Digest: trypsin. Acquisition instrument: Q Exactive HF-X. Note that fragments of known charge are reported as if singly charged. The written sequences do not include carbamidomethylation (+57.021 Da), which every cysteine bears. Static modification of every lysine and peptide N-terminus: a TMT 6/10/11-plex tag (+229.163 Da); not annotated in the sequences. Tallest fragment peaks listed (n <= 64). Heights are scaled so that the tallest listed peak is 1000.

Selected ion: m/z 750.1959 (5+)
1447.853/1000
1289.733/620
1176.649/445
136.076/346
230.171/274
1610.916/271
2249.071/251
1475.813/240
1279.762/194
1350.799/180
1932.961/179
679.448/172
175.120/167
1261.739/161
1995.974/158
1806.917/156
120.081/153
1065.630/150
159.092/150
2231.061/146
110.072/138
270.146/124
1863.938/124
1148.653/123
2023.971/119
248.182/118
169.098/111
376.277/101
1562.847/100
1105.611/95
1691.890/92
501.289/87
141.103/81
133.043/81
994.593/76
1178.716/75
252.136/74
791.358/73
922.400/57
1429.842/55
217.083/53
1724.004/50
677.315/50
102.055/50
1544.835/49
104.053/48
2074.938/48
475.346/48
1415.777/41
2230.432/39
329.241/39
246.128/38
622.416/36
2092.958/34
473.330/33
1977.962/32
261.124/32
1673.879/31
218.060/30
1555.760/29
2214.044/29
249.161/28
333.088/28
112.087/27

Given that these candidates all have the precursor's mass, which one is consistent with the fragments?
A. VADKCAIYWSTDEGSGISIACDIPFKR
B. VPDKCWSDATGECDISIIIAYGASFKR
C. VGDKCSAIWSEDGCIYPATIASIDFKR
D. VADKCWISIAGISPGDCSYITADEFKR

Option: C; peptide: VGDKCSAIWSEDGCIYPATIASIDFKR.

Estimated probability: 99%
Assignments:
y1 175.12
y3 679.45
y6 994.59
y7 1065.63
y8 1178.72
y9 1279.76
y10 1350.80
y11 1447.85
y12 1610.92
y13 1724.00
b1 329.24
b3 501.29
b6 1105.61
b7 1176.65
b8 1289.73
b9 1475.81
b10 1562.85
b11 1691.89
b12 1806.92
b13 1863.94
b14 2023.97
y11-18 1429.84
b10-18 1544.84
b11-18 1673.88
a7 1148.65
a8 1261.74
a14 1995.97
int. PA-28 141.10
int. PA 169.10
int. SE 217.08
int. GC 218.06
int. PAT-18 252.14
int. YP 261.12
int. PAT 270.15
int. DGC 333.09
Imm-E 102.06
Imm-R-17 112.09
Imm-F 120.08
Imm-C(cam) 133.04
Imm-Y 136.08
Imm-W 159.09
tag ion 230.17